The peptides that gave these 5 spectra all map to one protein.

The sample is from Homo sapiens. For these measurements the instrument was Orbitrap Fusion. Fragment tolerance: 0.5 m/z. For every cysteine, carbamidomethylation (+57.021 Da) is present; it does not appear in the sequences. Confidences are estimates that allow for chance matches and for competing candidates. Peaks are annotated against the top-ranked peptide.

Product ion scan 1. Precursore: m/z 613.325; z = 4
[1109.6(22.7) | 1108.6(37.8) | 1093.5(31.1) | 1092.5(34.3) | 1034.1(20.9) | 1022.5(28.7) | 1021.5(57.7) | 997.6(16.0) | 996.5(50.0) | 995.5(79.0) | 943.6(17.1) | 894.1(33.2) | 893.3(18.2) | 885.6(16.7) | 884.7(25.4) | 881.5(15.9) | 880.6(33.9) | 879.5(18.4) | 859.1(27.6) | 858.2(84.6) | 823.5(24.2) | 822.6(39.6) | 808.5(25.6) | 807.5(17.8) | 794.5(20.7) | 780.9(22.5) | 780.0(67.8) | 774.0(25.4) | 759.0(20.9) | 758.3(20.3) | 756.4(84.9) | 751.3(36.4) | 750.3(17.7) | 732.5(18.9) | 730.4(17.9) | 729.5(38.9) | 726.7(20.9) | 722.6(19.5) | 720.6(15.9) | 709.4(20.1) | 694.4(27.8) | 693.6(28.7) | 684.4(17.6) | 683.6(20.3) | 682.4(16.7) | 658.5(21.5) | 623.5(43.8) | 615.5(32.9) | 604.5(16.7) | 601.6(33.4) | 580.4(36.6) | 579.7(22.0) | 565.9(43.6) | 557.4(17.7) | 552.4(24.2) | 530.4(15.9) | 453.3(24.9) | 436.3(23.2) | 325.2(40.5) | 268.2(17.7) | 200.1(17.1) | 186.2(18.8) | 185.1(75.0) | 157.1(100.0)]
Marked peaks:
157.1: a2
185.1: b2
268.2: y2
325.2: y3
436.3: y4-NH3
453.3: y4
552.4: y5
623.5: y6 or y11 2+
732.5: y19 3+
751.3: y7
756.4: y20 3+
780.0: y21 3+
880.6: y8
881.5: y8 iso1
995.5: y9
996.5: y9 iso1
1034.1: y18 2+
1092.5: b20 2+
1108.6: y10
1109.6: y10 iso1
What it could be:
  LAAQENR(+10.01)PVTDHLDEQAVQGLK(+8.01): confident

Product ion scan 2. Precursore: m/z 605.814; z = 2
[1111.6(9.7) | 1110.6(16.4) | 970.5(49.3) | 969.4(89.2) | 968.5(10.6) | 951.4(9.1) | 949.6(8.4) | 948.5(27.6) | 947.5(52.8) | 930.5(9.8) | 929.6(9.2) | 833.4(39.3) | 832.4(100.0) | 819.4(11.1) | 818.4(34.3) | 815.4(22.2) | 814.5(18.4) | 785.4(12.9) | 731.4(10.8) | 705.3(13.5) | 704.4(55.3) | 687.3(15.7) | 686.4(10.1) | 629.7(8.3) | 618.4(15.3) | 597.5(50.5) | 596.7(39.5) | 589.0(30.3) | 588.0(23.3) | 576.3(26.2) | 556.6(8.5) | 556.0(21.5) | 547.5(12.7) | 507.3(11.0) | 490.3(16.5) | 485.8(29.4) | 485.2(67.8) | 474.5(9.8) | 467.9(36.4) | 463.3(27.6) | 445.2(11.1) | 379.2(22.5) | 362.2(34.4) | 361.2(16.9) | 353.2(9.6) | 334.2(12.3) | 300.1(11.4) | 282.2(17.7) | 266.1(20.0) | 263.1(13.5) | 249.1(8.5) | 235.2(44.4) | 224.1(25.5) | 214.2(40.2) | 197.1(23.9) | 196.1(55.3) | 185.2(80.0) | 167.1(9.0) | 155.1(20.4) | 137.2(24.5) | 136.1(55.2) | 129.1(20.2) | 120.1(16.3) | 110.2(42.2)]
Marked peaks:
110.2: H immonium
136.1: Y immonium
167.1: y1-H2O
185.2: y1
214.2: a2
224.1: b2-H2O
282.2: y2-H2O
300.1: y2
361.2: b3-H2O
362.2: b3-NH3
379.2: b3
445.2: y3-H2O
463.3: y3
485.2: y7 2+
490.3: b4-NH3
507.3: b4
576.3: y4
596.7: precursor-H2O 2+
618.4: b5-NH3
686.4: y5-H2O
687.3: y5-NH3
704.4: y5
705.3: y5 iso1
731.4: b6-NH3
814.5: y6-H2O
815.4: y6-NH3
832.4: y6
833.4: y6 iso1
969.4: y7
970.5: y7 iso1
What it could be:
  QIHQQLYDR(+10.01): confident

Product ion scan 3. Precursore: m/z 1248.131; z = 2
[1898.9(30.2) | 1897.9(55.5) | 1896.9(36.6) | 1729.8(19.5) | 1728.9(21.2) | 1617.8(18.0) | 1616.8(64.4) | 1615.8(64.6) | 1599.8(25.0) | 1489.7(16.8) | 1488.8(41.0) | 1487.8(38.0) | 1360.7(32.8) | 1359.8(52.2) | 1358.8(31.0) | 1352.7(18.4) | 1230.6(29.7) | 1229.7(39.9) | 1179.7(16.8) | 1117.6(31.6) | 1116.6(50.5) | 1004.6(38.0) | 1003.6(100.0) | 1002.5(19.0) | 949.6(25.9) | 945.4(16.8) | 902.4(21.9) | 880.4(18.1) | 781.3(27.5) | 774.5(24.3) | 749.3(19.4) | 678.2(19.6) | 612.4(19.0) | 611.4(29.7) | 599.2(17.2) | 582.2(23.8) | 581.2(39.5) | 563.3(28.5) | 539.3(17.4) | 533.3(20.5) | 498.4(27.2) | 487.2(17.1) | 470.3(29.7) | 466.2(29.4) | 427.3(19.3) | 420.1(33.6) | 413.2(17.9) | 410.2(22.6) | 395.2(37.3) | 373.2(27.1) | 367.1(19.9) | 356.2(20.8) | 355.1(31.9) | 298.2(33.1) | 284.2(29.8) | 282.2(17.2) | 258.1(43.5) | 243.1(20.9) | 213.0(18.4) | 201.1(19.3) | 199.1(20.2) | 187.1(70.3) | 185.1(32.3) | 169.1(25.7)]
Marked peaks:
185.1: y1
199.1: a2
284.2: b3
298.2: y2
395.2: b4-H2O
410.2: y3-NH3
413.2: b4
427.3: y3
466.2: b5-H2O
498.4: y4
581.2: b6-H2O
599.2: b6
611.4: y5
678.2: b7-H2O
749.3: b8-H2O
774.5: y6
880.4: b9
902.4: y7
1003.6: y8
1004.6: y8 iso1
1116.6: y9
1117.6: y9 iso1
1229.7: y10
1230.6: y10 iso1
1358.8: y11
1487.8: y12
1488.8: y12 iso1
1615.8: y13
1616.8: y13 iso1
1728.9: y14
1729.8: y14 iso1
1896.9: y16
What it could be:
  EPGEADPAIQEELITQYLAELR(+10.01): confident

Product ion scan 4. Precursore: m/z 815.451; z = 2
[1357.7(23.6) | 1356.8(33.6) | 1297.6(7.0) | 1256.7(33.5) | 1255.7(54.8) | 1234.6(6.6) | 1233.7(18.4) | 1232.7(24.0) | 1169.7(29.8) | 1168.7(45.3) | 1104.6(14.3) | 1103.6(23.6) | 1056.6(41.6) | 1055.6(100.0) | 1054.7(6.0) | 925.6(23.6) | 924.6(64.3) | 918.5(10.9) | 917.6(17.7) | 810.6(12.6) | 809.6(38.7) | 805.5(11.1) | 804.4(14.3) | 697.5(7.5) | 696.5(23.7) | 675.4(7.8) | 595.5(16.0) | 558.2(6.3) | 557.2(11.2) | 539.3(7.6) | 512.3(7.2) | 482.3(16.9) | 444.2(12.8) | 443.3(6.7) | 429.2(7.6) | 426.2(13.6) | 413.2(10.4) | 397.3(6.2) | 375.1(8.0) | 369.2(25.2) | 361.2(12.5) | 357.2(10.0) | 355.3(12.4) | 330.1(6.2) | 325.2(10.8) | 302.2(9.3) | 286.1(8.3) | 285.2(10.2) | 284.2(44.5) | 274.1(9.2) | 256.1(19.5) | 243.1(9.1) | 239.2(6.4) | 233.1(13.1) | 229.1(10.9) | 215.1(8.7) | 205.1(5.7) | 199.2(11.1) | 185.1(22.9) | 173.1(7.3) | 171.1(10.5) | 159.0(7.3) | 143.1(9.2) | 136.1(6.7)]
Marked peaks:
143.1: b2
185.1: y1
239.2: y2-NH3
256.1: y2 or b3-H2O
274.1: b3
357.2: b4-H2O
369.2: y3
375.1: b4
444.2: b5-H2O
482.3: y4
557.2: b6-H2O
595.5: y5
696.5: y6
697.5: y6 iso1
809.6: y7
810.6: y7 iso1
924.6: y8
925.6: y8 iso1
1055.6: y9
1056.6: y9 iso1
1168.7: y10
1169.7: y10 iso1
1255.7: y11
1256.7: y11 iso1
1356.8: y12
1357.7: y12 iso1
What it could be:
  AAMTSLMDLTLLLAR(+10.01): confident

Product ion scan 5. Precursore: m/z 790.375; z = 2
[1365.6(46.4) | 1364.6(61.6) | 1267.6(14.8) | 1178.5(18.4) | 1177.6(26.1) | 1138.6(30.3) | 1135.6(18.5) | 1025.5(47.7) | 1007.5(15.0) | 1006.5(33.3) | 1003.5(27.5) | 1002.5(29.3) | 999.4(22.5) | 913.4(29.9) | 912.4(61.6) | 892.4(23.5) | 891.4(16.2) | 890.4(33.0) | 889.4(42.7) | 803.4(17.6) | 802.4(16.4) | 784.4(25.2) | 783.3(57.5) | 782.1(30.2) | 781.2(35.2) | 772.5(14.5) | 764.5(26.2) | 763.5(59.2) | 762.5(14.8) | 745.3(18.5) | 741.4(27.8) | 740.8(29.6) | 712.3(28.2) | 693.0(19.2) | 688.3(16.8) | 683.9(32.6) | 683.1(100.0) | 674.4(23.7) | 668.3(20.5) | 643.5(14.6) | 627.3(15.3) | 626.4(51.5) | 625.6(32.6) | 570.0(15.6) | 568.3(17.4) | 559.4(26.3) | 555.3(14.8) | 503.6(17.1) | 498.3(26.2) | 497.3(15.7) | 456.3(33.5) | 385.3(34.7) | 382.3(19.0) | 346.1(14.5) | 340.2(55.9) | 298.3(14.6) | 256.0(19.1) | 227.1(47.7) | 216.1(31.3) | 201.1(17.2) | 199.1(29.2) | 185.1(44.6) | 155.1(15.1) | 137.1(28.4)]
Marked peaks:
185.1: y1
199.1: b2-NH3
216.1: b2
555.3: b5
570.0: y9 2+
668.3: b6
683.1: y11 2+
712.3: y5
781.2: precursor-H2O 2+
783.3: y6
784.4: y6 iso1
912.4: y7
913.4: y7 iso1
1025.5: y8
1138.6: y9
1267.6: y10
1364.6: y11
1365.6: y11 iso1
What it could be:
  SQPELIEAHTCER(+10.01): confident

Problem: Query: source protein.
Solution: Tubulin-specific chaperone D (TBCD, Q9BTW9).

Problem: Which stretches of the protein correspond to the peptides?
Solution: LAAQENRPVTDHLDEQAVQGLK (635-656), QIHQQLYDR (657-665), EPGEADPAIQEELITQYLAELR (744-765), AAMTSLMDLTLLLAR (874-888), SQPELIEAHTCER (889-901).

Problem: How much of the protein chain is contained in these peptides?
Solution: 81 of 1192 residues (7%).